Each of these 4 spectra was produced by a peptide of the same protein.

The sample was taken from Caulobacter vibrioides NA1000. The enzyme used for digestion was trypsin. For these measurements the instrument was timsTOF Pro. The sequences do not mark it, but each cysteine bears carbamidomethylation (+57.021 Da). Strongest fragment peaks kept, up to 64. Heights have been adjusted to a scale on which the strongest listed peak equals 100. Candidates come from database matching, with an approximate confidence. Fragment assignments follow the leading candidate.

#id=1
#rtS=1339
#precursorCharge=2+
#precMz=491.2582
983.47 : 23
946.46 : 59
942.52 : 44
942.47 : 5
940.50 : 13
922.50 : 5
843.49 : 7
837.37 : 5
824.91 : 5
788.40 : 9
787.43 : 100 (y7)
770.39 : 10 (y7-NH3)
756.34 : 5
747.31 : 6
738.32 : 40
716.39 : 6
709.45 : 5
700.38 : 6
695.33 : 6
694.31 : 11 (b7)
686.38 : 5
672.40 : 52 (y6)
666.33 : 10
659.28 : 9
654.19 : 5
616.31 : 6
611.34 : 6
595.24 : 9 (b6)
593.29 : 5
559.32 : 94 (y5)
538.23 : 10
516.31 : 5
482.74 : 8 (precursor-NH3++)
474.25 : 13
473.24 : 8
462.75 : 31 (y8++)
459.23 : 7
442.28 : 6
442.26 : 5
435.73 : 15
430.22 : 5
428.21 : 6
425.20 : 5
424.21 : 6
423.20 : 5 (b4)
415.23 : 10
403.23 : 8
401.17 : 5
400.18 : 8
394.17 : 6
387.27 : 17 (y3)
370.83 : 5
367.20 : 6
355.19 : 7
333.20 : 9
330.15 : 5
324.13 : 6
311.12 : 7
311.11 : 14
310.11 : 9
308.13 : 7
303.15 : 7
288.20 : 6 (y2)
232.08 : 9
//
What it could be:
* GHDIGDVIR: 99%

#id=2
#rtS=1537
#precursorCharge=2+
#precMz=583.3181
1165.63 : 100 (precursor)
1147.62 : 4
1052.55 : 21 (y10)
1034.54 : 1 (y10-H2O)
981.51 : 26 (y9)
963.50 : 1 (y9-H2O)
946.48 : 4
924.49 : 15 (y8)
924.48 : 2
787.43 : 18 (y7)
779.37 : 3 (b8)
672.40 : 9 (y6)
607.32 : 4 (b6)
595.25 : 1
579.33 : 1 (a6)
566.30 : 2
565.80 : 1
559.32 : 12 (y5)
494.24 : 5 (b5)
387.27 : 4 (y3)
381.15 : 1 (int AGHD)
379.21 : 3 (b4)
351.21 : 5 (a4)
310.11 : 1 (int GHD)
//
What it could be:
* LAGHDIGDVIR: 99%

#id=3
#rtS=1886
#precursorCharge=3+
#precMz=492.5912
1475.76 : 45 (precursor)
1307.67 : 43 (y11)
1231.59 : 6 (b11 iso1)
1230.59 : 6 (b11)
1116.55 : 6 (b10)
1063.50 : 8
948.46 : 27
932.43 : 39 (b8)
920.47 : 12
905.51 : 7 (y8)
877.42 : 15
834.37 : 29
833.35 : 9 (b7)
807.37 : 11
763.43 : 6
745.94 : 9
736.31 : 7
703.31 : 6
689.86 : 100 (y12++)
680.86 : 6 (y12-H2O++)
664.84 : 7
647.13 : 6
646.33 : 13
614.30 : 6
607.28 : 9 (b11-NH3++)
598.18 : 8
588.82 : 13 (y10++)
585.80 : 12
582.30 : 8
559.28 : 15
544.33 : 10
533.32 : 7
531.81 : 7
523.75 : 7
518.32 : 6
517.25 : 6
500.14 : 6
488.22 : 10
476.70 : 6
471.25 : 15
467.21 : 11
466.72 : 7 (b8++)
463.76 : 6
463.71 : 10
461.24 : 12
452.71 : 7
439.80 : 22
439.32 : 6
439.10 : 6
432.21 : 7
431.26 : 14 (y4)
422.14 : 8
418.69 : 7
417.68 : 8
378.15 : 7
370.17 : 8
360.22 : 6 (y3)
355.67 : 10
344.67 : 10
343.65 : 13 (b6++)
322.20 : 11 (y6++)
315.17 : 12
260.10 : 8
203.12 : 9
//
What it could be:
* PAMDRDFVIANVK: 99%

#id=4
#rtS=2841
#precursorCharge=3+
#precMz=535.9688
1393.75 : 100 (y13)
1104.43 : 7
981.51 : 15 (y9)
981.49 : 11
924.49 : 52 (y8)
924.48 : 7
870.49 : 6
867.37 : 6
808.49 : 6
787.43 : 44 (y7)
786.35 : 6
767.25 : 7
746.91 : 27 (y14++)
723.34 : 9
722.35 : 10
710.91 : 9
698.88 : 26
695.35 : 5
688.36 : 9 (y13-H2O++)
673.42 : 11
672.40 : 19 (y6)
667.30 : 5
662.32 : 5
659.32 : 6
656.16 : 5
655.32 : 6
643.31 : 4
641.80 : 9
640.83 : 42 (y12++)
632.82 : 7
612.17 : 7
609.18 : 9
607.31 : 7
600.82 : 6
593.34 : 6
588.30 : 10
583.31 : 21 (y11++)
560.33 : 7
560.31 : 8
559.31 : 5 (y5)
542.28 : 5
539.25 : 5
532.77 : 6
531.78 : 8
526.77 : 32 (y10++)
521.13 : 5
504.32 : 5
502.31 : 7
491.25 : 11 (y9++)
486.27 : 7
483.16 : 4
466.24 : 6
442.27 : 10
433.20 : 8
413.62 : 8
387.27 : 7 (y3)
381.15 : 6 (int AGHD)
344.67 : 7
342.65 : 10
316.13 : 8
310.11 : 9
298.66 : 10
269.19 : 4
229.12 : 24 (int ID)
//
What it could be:
* LVIDLAGHDIGDVIR: 99%

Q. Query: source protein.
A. Large ribosomal subunit protein bL25 (rplY, B8GZU9).

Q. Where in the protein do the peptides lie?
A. LVIDLAGHDIGDVIR (145-159), LAGHDIGDVIR (149-159), GHDIGDVIR (151-159), PAMDRDFVIANVK (171-183).

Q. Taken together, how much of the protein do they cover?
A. 28 of 197 amino acid residues (14%).